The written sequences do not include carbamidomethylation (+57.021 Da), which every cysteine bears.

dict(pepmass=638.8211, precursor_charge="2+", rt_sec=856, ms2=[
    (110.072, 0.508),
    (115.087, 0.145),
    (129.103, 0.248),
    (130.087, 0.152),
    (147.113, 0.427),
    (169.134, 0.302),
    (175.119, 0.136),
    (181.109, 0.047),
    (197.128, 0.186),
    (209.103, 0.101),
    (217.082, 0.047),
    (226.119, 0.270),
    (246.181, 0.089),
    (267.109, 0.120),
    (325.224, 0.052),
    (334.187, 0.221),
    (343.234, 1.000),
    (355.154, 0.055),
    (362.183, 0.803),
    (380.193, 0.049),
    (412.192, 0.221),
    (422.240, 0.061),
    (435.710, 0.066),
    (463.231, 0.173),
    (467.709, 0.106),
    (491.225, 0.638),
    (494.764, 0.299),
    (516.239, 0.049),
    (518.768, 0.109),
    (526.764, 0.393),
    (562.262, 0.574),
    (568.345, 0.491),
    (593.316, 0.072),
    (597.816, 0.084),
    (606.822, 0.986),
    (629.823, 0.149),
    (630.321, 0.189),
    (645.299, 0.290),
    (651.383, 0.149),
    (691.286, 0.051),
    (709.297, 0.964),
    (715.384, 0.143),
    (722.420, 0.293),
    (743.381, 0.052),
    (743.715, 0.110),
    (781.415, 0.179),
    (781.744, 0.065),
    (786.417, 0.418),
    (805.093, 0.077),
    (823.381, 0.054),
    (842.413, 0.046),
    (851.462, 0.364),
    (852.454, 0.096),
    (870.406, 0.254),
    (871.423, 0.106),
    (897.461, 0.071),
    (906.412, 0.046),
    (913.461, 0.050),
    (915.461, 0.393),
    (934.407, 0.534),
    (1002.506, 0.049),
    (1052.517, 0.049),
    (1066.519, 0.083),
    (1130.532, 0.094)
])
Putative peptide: (pyro)-QIHEAM(ox)PQPVK
Confidence in the match: 99%
Not ruled out: none close
Modifications: cyclisation to pyroglutamate on the N-terminus and oxidation on M6
Elemental formula: C56H89N15O17S
Bond coverage: 8 of 10
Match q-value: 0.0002
Source protein: Ubiquinone biosynthesis accessory factor UbiK (ubiK, Q9KVI3)
Protein's organism: Vibrio cholerae
Observed mass: 1275.628 Da
Order not shown by the fragments: Q1-I2, P7-Q8
Fragment annotation: y3 = 343.234 | prec-CH4SO(2+) = 606.822 | b6 = 709.297 | b3 = 362.183 | b4 = 491.225 | b5 = 562.262 | b8 = 934.407 | imm(H) = 110.072 | y5 = 568.345 | y1 = 147.113 | y7 = 786.417 | y9(2+) = 526.764 | y8 = 915.461 | y8-CH4SO = 851.462 | y9-CH4SO(2+) = 494.764 | y7-CH4SO = 722.420 | b6-CH4SO = 645.299 | internal PQ = 226.119 | b8-CH4SO = 870.406 | y1-H2O = 129.103 | a3 = 334.187 | a2 = 197.128 | a4 = 463.231 | y1-NH3 = 130.087 | y6-CH4SO = 651.383 | y6 = 715.384 | internal HE = 267.109 | b8(2+) = 467.709 | b10 = 1130.532 | y2 = 246.181 | internal PQPV = 422.240 | b6(2+) = 355.154 | y3-H2O = 325.224 | b6-H2O = 691.286 | b9(2+) = 516.239 | y9 = 1052.517 | internal IHE = 380.193 | a8 = 906.412

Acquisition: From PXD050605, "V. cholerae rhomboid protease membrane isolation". The biological source of the sample is Vibrio cholerae O1 biovar El Tor str. N16961. Conditions of this sample: strain: N16961; material: membrane fraction; fraction: gel band 10. The peptides result from digestion with trypsin. Measured on Orbitrap Fusion Lumos.